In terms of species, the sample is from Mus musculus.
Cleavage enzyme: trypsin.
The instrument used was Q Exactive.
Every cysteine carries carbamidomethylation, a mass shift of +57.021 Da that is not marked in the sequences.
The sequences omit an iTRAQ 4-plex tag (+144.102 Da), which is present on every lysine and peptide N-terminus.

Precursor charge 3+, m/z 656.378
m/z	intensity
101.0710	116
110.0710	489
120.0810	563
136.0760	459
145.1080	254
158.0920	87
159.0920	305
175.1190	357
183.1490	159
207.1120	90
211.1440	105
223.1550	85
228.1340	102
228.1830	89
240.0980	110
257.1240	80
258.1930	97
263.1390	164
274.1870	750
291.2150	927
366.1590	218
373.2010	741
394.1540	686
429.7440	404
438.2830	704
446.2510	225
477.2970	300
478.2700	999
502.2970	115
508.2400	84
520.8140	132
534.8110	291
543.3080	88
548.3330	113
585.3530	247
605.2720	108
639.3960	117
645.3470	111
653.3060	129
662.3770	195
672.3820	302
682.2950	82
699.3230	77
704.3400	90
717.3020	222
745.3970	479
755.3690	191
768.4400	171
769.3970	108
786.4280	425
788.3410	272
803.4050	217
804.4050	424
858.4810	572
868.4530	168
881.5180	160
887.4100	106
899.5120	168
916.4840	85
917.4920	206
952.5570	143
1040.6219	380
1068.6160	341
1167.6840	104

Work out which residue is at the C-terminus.
K (lysine).

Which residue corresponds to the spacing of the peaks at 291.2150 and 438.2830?
They sit 147.0680 apart, and that matches phenylalanine (F) (residue mass 147.0684).

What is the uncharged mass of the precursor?
1966.112 Da, where the mass equals 3 times (m/z − 1.00728).

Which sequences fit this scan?
SIREDLPIINSFFK
Match probability: 99%

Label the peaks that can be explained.
120.0810 Imm-F, 145.1080 whole tag, 183.1490 internal LP-CO, 211.1440 internal LP, 228.1340 internal IN, 274.1870 y1-NH3, 291.2150 y1, 373.2010 b5²⁺, 429.7440 b6²⁺, 438.2830 y2, 478.2700 b7²⁺, 534.8110 b8²⁺, 585.3530 y3, 672.3820 y4, 745.3970 b5, 769.3970 y5-NH3, 786.4280 y5, 858.4810 b6, 899.5120 y6, 1040.6219 a8, 1068.6160 b8